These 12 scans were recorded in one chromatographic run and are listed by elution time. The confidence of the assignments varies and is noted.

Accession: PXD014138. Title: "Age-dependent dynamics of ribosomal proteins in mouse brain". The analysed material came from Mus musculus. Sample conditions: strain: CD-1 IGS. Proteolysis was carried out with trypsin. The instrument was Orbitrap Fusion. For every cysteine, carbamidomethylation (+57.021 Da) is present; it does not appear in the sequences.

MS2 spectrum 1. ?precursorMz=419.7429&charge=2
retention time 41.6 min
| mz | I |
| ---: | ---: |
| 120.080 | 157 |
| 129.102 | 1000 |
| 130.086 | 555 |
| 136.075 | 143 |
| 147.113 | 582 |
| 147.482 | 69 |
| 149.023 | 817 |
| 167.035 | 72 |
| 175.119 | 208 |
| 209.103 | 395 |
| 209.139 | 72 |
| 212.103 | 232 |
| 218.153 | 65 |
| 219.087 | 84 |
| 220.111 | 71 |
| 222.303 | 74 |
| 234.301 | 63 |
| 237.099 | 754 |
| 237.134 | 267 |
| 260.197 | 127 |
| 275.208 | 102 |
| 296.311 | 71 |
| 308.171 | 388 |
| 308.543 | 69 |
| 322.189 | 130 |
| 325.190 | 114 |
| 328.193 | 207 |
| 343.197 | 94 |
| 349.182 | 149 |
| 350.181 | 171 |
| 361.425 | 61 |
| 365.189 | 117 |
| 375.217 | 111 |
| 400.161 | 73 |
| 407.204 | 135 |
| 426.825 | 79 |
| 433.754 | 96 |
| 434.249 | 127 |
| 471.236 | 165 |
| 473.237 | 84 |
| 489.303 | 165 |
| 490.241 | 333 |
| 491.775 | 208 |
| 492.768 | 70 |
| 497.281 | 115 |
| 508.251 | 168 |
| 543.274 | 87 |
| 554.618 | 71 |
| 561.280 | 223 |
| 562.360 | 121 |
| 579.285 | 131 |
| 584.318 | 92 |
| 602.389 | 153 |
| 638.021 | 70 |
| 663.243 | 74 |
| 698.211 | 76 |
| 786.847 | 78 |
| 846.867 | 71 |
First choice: [+27.9949]-AHLGTALK (confidence 0.90)
Modifications: formylation on the N-terminus | Elemental formula: C37H63N11O11 | Share of listed intensity explained: 52% | Bond coverage: 6 of 7 | Source protein: Small ribosomal subunit protein uS12 (Rps23, P62267) | Observed mass: 837.471 Da
Labelled peaks:
147.113  y1
260.197  y2
489.303  y5
602.389  y6
237.099  b2
350.181  b3
407.204  b4
508.251  b5
579.285  b6
129.102  y1-H2O
130.086  y1-NH3
219.087  b2-H2O
490.241  b5-H2O
561.280  b6-H2O
209.103  a2
322.189  a3
308.171  HLG internal
343.197  LGTA internal

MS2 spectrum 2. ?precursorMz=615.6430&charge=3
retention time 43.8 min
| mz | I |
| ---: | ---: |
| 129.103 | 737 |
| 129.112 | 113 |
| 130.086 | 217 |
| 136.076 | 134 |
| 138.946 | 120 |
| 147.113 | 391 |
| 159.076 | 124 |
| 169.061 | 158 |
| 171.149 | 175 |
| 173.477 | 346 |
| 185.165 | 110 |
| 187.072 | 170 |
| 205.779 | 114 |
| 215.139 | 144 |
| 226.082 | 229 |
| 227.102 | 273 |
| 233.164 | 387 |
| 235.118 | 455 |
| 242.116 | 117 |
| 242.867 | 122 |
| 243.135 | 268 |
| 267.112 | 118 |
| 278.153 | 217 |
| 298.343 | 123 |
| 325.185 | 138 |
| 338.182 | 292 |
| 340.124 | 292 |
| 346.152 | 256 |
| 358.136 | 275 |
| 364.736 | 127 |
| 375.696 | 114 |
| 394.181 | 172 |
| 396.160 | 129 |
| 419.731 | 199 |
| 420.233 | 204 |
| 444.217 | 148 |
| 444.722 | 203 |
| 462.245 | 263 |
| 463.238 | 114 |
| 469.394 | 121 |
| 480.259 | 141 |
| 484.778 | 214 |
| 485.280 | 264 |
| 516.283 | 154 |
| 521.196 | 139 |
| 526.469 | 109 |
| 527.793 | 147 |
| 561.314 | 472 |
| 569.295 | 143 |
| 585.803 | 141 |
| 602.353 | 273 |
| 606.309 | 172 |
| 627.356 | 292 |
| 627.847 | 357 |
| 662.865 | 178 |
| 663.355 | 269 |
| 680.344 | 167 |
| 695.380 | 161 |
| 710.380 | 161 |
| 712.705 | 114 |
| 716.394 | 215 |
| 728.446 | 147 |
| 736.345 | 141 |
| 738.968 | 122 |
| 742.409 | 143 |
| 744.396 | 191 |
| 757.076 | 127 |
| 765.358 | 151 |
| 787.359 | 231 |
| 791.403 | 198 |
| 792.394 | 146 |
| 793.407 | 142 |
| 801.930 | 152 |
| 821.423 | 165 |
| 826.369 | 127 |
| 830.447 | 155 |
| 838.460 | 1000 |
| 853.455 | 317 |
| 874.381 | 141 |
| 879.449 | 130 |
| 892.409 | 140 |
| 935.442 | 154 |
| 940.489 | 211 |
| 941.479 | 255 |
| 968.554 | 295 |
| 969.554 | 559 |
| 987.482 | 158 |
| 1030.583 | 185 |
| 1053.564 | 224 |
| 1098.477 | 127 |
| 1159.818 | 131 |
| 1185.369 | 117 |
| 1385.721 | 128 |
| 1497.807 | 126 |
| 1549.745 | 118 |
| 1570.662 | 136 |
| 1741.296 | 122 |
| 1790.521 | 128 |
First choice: [+27.9949]-ASGNYATVISHNPETKK (confidence 0.85)
Modifications: formylation on the N-terminus | Elemental formula: C79H125N23O28 | Share of listed intensity explained: 25% | Bond coverage: 9 of 16 | Observed mass: 1843.907 Da
Labelled peaks:
147.113  y1
602.353  y5
716.394  y6
853.455  y7
940.489  y8
1053.564  y9
662.865  y12++
744.396  y13++
187.072  b2
358.136  b4
521.196  b5
129.103  y1-H2O
130.086  y1-NH3
821.423  y15-NH3++
169.061  b2-H2O
226.082  b3-H2O
340.124  b4-H2O
159.076  a2
338.182  ISH internal
136.076  imm. Y

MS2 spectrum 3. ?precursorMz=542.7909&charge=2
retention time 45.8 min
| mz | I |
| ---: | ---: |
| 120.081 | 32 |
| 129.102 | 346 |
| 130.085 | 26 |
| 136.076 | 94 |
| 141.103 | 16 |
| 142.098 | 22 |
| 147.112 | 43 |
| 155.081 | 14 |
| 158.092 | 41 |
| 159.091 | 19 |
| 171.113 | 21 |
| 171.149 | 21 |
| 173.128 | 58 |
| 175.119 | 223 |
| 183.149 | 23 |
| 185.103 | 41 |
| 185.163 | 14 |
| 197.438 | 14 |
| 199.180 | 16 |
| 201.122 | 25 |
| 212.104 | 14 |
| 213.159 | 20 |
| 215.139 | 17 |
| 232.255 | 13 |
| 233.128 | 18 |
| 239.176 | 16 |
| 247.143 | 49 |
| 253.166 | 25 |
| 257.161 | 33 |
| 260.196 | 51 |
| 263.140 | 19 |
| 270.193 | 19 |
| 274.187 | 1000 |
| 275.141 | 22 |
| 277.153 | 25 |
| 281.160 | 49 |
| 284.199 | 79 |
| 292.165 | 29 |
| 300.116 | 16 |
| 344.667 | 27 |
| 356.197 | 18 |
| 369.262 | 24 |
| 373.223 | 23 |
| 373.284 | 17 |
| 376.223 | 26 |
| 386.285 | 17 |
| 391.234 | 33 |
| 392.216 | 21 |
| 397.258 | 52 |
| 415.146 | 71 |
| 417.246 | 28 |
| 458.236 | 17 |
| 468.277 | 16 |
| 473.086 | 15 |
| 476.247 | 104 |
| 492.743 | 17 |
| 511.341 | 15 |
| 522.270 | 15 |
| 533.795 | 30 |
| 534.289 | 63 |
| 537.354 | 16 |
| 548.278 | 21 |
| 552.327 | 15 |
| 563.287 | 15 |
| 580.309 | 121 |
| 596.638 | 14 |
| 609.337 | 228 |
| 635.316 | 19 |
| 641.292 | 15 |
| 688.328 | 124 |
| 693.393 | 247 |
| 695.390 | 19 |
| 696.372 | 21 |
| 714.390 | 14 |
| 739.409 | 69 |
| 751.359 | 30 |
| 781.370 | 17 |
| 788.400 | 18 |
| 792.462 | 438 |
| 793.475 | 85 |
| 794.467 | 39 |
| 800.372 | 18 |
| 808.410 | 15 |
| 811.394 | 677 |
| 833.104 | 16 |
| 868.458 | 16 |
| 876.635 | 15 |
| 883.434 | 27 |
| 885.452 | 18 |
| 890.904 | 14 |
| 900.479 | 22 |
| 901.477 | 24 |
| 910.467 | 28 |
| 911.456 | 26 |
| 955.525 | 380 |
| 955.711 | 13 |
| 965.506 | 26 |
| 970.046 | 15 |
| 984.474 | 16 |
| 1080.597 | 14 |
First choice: [+27.9949]-RLVPDSDVR (confidence 0.80)
Observed mass: 1083.567 Da
Labelled peaks:
175.119  y1
274.187  y2
476.247  y4
688.328  y6
344.667  y6++
900.479  y8
185.103  b1
397.258  b3
609.337  b5
696.372  b6
811.394  b7
910.467  b8
158.092  y1-NH3
257.161  y2-NH3
458.236  y4-H2O
281.160  b2-NH3
270.193  a2
369.262  a3
185.163  LV-CO internal
213.159  LV internal
415.146  PDSD internal
901.477  y8 iso1

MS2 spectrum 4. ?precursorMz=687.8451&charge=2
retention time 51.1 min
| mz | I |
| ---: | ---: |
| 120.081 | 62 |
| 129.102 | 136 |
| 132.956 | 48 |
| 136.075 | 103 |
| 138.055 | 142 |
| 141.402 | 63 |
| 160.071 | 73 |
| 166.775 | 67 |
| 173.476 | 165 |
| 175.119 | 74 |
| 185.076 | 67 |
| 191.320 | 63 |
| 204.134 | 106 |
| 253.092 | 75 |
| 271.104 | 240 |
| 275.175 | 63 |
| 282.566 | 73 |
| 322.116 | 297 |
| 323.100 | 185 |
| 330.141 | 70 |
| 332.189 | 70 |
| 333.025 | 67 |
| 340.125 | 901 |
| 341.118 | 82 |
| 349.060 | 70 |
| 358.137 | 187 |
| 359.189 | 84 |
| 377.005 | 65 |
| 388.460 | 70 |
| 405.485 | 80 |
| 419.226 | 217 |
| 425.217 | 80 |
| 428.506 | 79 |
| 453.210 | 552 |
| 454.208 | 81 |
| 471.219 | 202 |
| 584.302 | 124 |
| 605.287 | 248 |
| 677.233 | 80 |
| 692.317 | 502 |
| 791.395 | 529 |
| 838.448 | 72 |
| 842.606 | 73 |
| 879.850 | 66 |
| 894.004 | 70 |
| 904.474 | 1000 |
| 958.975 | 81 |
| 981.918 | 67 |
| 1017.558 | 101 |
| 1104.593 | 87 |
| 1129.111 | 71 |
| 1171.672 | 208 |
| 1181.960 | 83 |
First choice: [+27.9949]-NQSIIVSGESGAGK (confidence 0.90)
Modifications: formylation on the N-terminus | Elemental formula: C56H95N17O23 | Share of listed intensity explained: 64% | Bond coverage: 10 of 13 | Observed mass: 1373.676 Da
Labelled peaks:
204.134  y2
275.175  y3
332.189  y4
419.226  y5
605.287  y7
692.317  y8
791.395  y9
904.474  y10
1017.558  y11
1104.593  y12
271.104  b2
358.137  b3
471.219  b4
584.302  b5
129.102  y1-H2O
253.092  b2-H2O
340.125  b3-H2O
453.210  b4-H2O
330.141  a3

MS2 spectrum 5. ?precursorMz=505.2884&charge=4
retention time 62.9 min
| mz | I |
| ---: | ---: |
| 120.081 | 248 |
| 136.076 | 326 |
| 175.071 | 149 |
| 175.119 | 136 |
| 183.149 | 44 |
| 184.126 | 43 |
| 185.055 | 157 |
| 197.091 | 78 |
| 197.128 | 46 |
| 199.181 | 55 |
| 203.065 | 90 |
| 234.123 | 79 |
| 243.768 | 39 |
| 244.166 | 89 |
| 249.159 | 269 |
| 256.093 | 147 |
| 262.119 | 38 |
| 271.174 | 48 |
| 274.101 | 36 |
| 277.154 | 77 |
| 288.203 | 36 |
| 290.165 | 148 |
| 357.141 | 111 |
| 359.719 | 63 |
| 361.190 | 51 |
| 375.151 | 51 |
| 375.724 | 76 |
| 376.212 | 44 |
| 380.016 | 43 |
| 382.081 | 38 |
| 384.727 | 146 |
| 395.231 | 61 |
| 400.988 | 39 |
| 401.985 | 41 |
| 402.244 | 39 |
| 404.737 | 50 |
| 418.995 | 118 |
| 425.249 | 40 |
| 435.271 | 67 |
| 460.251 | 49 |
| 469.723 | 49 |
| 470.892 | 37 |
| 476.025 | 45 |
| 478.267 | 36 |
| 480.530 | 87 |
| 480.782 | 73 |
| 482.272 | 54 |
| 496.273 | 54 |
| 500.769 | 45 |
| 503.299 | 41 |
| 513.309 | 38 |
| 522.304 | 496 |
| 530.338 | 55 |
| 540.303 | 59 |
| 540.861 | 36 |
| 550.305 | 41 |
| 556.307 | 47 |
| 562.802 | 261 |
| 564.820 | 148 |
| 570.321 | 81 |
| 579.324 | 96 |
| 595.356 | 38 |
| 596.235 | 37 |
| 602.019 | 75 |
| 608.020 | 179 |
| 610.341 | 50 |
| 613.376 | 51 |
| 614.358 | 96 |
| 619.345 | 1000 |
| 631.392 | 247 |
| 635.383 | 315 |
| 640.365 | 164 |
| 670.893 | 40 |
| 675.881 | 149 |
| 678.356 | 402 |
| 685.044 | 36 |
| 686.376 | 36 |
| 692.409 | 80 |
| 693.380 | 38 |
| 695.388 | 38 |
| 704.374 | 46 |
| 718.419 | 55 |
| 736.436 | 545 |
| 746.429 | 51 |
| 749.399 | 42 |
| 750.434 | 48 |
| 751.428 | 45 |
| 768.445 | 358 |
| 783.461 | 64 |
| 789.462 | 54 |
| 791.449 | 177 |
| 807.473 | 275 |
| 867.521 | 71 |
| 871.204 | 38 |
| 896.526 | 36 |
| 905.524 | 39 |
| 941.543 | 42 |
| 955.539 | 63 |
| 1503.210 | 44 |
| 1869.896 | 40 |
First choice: [+27.9949]-APIRPDIVNFVHTNLRK (confidence 0.75)
Observed mass: 2017.124 Da
Labelled peaks:
530.338  y4
631.392  y5
768.445  y6
384.727  y6++
867.521  y7
564.820  y9++
614.358  y10++
670.893  y11++
570.321  y14+++
608.020  y15+++
640.365  y16+++
480.530  y16++++
197.091  b2
678.356  b6
791.449  b7
513.309  y4-NH3
613.376  y5-H2O
750.434  y6-H2O
751.428  y6-NH3
375.724  y6-H2O++
376.212  y6-NH3++
425.249  y7-H2O++
556.307  y9-NH3++
361.190  VNF internal
482.272  IRPD internal
579.324  PIRPD internal
692.409  PIRPDI internal
120.081  imm. F
480.782  y16++++ iso1

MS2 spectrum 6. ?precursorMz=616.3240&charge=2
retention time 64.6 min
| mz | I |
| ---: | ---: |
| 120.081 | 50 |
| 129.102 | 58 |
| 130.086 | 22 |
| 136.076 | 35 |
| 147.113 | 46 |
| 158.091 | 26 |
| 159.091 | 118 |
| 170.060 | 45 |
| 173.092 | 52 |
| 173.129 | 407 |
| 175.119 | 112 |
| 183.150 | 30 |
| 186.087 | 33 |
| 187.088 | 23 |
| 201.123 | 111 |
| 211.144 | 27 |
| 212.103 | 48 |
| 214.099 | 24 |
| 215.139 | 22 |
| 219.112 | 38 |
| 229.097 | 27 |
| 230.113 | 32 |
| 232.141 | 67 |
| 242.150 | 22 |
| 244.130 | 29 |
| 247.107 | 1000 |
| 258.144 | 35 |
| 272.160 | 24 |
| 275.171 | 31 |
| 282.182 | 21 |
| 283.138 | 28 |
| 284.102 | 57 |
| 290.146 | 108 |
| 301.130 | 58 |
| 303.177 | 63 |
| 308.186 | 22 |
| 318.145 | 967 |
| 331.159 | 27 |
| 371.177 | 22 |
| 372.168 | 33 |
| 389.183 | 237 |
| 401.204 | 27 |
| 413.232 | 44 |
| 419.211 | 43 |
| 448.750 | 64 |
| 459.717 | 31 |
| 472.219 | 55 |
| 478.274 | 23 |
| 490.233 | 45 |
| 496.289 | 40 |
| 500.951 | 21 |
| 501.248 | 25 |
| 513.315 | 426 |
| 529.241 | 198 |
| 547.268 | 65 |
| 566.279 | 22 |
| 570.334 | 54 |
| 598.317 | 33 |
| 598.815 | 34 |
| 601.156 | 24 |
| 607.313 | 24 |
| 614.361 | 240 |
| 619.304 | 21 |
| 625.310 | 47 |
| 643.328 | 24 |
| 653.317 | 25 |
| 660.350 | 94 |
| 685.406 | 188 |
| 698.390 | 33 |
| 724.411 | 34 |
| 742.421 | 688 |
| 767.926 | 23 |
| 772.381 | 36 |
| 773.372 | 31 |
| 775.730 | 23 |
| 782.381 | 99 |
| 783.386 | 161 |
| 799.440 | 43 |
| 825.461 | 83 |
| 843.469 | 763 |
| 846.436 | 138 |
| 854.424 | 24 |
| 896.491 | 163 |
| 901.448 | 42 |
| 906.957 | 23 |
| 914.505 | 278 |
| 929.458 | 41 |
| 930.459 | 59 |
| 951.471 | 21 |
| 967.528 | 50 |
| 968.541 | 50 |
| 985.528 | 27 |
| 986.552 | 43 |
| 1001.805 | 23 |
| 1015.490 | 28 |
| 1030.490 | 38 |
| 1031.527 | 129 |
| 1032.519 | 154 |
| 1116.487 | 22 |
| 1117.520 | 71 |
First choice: [+27.9949]-FAAATGATPIAGR (confidence 0.85)
Modifications: formylation on the N-terminus | Elemental formula: C54H86N16O17 | Share of listed intensity explained: 65% | Bond coverage: 10 of 12 | Source protein: Small ribosomal subunit protein uS2 (Rpsa, P14206) | Observed mass: 1230.633 Da
Labelled peaks:
175.119  y1
232.141  y2
303.177  y3
513.315  y5
614.361  y6
685.406  y7
742.421  y8
843.469  y9
914.505  y10
247.107  b2
318.145  b3
389.183  b4
490.233  b5
158.091  y1-NH3
496.289  y5-NH3
724.411  y8-H2O
825.461  y9-H2O
413.232  y9-H2O++
896.491  y10-H2O
448.750  y10-H2O++
967.528  y11-H2O
229.097  b2-H2O
472.219  b5-H2O
529.241  b6-H2O
219.112  a2
173.092  AT internal
183.150  PI-CO internal
211.144  PI internal
212.103  ATG-H2O internal
230.113  ATG internal
242.150  IAG internal
244.130  AAT internal
282.182  PIA internal
331.159  TGAT internal
120.081  imm. F

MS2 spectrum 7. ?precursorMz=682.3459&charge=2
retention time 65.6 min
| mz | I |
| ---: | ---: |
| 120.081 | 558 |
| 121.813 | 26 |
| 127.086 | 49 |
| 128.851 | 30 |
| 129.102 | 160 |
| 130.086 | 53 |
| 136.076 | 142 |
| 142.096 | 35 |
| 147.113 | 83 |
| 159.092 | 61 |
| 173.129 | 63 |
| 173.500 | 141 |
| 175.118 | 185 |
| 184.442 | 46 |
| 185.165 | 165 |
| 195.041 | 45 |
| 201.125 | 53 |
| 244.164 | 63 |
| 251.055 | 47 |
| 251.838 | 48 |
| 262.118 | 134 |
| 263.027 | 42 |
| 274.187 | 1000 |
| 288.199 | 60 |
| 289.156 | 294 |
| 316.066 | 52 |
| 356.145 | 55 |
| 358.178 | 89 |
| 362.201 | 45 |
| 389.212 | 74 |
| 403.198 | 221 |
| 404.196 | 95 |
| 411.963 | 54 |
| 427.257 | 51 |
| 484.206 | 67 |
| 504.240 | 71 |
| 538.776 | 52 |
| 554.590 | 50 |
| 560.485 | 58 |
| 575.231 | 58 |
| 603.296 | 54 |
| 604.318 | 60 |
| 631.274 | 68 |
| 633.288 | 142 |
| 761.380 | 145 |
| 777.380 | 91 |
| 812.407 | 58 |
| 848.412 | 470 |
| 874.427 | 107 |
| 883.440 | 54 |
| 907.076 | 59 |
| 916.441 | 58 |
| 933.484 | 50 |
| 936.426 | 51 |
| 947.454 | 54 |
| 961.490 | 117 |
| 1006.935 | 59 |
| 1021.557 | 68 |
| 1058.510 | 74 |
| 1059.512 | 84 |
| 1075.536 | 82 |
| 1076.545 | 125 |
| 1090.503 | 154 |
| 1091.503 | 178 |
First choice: [+27.9949]-LFNLSKEDDVR (confidence 0.85)
Modifications: formylation on the N-terminus | Elemental formula: C59H94N16O21 | Share of listed intensity explained: 58% | Bond coverage: 9 of 10 | Source protein: Small ribosomal subunit protein eS6 (Rps6, P62754) | Observed mass: 1362.677 Da
Labelled peaks:
175.118  y1
274.187  y2
389.212  y3
504.240  y4
633.288  y5
761.380  y6
848.412  y7
961.490  y8
1075.536  y9
289.156  b2
403.198  b3
1090.503  b9
1058.510  y9-NH3
603.296  y10-NH3++
173.129  LS-CO internal
201.125  LS internal
262.118  FN internal
120.081  imm. F
1059.512  y9-NH3 iso1
1091.503  b9 iso1

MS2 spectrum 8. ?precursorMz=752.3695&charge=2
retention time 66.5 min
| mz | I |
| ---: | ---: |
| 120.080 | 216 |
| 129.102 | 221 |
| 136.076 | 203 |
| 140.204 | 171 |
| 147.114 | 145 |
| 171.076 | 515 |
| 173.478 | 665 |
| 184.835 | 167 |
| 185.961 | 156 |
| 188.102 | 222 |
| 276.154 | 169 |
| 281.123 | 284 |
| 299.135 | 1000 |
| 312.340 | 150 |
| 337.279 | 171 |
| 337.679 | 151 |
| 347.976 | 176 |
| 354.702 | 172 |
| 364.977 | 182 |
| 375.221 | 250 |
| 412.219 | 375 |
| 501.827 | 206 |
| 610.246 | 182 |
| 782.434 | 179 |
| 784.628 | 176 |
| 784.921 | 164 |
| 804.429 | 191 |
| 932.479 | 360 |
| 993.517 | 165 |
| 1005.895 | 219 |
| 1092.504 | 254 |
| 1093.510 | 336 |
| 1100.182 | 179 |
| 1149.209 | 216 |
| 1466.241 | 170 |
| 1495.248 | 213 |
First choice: [+27.9949]-AAQLCGAGMAAVVEK (confidence 0.85)
Modifications: formylation on the N-terminus | Elemental formula: C62H106N18O21S2 | Share of listed intensity explained: 46% | Bond coverage: 8 of 14 | Source protein: Hexokinase-1 (Hk1, P17710) | Observed mass: 1502.724 Da
Labelled peaks:
147.114  y1
276.154  y2
375.221  y3
804.429  y8
932.479  y10
1092.504  y11
171.076  b2
299.135  b3
412.219  b4
129.102  y1-H2O
281.123  b3-H2O
1093.510  y11 iso1

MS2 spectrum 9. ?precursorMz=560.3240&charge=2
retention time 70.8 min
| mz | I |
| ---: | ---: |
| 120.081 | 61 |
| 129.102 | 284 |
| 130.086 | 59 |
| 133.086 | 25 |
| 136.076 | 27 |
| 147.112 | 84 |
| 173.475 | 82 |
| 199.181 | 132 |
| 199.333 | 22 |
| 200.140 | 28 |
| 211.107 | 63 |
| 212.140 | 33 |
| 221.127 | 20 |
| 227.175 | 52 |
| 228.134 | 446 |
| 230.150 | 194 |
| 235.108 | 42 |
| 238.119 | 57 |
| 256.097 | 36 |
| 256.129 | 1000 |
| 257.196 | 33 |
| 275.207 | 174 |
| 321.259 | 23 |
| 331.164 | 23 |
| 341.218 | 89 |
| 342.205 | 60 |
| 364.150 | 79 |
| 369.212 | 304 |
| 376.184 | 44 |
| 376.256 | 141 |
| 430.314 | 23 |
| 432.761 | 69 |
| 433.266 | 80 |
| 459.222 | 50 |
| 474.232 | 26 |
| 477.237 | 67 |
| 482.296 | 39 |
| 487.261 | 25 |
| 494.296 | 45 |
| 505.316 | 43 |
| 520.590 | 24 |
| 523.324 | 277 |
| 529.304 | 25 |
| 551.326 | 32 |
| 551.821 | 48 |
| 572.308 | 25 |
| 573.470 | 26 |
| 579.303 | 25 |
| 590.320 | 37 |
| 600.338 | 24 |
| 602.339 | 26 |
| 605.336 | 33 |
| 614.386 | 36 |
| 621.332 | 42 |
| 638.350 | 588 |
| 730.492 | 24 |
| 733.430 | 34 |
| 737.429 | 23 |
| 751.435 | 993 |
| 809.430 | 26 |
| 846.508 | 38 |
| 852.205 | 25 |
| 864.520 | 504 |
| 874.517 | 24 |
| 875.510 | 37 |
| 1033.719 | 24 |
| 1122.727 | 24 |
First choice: [+27.9949]-NILIDFTKK (confidence 0.85)
Modifications: formylation on the N-terminus | Elemental formula: C52H86N12O15 | Share of listed intensity explained: 82% | Bond coverage: 7 of 8 | Source protein: Hexokinase-1 (Hk1, P17710) | Observed mass: 1118.633 Da
Labelled peaks:
147.112  y1
275.207  y2
376.256  y3
523.324  y4
638.350  y5
751.435  y6
864.520  y7
432.761  y7++
256.129  b2
369.212  b3
482.296  b4
129.102  y1-H2O
130.086  y1-NH3
257.196  y2-H2O
505.316  y4-H2O
733.430  y6-H2O
846.508  y7-H2O
238.119  b2-H2O
228.134  a2
341.218  a3
199.181  IL-CO internal
212.140  TK-H2O internal
227.175  IL internal
230.150  TK internal
364.150  DFT internal
376.184  IDF internal
477.237  IDFT internal
120.081  imm. F

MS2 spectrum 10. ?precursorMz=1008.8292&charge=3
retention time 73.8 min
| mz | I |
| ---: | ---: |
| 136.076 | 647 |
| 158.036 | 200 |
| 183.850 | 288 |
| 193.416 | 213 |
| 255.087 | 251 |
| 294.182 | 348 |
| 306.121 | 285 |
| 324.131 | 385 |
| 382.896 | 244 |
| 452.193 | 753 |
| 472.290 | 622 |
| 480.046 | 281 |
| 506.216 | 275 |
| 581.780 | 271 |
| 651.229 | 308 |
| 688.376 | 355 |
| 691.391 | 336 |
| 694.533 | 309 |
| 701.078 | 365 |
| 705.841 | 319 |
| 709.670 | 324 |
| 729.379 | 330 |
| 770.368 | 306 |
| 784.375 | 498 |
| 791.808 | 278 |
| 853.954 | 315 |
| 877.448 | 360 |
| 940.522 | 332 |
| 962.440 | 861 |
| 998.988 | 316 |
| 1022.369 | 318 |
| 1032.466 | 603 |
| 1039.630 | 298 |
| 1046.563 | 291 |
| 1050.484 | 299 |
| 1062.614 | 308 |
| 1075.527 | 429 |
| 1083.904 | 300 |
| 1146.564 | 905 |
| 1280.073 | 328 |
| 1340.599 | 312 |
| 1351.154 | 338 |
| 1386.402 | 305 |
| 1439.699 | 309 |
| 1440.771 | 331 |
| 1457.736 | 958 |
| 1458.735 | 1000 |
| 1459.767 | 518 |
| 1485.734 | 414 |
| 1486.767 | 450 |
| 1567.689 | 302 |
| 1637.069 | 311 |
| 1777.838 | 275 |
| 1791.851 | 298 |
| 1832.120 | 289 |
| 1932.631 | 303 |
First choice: not identified
Observed mass: 3023.466 Da

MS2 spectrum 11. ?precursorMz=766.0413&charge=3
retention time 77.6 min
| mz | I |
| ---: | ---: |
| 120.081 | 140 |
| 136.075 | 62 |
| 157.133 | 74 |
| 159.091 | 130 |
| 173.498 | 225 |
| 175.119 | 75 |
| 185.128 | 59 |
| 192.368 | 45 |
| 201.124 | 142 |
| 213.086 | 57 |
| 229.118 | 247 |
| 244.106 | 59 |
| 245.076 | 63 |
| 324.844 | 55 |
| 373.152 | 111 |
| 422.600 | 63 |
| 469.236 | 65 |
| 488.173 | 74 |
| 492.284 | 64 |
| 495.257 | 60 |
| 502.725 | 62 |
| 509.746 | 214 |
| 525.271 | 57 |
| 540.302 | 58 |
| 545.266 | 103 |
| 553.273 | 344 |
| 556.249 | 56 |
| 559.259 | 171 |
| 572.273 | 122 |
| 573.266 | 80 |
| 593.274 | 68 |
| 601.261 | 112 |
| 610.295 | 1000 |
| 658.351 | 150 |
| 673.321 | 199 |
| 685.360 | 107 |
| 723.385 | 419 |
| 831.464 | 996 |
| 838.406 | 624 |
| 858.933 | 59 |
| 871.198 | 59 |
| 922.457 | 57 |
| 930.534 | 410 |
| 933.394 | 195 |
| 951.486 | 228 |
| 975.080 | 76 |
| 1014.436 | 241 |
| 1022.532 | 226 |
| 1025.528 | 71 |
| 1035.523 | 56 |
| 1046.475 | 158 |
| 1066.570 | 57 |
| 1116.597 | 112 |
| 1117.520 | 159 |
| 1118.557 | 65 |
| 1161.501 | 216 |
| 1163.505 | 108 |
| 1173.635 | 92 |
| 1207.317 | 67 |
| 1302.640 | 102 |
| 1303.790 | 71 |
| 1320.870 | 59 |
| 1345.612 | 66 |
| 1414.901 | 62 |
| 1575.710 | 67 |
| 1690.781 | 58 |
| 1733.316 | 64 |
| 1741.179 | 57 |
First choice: [+27.9949]-SIPDGSEKGDFIALDLGGSSFR (confidence 0.20); or S[+27.9949]IPDGSEKGDFIALDLGGSSFR (confidence 0.05)
The fragments leave the site open.
Observed mass: 2295.102 Da
Labelled peaks (best match):
175.119  y1
553.273  y5
610.295  y6
723.385  y7
838.406  y8
951.486  y9
1022.532  y10
229.118  b2
1014.436  b10
1161.501  b11
1345.612  b13
673.321  b13++
593.274  y6-NH3
201.124  a2
157.133  IA-CO internal
185.128  IA internal
213.086  PD internal
120.081  imm. F

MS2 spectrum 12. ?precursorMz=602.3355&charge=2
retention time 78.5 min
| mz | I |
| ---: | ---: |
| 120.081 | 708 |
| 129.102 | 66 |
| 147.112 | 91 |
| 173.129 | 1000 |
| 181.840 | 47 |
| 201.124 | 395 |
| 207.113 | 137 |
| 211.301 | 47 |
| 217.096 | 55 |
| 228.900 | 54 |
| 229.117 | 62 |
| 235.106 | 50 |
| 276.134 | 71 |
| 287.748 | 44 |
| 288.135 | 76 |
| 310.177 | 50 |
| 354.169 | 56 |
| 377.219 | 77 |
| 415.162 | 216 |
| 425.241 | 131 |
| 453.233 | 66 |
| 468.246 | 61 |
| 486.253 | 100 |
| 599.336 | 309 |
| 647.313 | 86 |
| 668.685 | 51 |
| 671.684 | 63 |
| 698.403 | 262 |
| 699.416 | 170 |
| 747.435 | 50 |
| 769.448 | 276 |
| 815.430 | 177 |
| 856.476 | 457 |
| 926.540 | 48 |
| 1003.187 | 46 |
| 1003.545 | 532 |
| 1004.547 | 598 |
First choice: SIFSAVLD[-18.0106]ELK (confidence 0.80); or SIFSAVLDE[-18.0106]LK (confidence 0.10)
The fragments leave the site open.
Source protein: Carbamoyl-phosphate synthase [ammonia], mitochondrial (Cps1, Q8C196) | Observed mass: 1202.656 Da
Labelled peaks (best match):
147.112  y1
486.253  y4
599.336  y5
698.403  y6
769.448  y7
856.476  y8
1003.545  y9
201.124  b2
815.430  b8
129.102  y1-H2O
468.246  y4-H2O
173.129  a2
207.113  FS-CO internal
217.096  FS-H2O internal
235.106  FS internal
310.177  VLD[-18.0106] internal
453.233  LD[-18.0106]EL internal
120.081  imm. F
1004.547  y9 iso1